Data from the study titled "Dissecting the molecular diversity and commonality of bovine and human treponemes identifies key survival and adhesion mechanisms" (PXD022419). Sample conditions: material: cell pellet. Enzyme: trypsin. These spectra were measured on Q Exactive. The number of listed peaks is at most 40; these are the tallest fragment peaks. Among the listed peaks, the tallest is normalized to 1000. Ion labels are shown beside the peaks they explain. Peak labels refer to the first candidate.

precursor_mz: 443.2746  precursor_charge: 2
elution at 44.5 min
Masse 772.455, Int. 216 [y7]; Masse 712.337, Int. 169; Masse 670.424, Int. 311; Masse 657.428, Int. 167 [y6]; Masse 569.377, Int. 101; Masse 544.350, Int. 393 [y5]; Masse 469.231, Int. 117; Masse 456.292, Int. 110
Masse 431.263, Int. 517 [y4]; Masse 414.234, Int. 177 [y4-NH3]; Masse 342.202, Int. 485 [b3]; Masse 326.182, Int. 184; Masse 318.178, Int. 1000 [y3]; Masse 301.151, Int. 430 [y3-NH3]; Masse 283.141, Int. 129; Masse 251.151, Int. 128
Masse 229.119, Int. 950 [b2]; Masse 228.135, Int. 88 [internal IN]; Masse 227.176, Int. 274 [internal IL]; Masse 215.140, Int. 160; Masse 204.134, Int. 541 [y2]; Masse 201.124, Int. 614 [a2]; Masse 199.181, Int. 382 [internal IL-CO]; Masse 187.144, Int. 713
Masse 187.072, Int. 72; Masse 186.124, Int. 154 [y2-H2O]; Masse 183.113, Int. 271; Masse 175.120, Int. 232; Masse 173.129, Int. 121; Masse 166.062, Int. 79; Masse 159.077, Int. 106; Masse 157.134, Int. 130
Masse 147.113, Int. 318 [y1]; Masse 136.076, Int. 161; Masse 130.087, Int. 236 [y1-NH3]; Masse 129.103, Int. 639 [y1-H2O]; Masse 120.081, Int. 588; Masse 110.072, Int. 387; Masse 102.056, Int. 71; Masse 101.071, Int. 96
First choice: IDILINGK (0.95)
Formula: C40H72N10O12 | Theoretical neutral mass: 884.5331 Da | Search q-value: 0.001 | Precursor neutral mass: 884.535 Da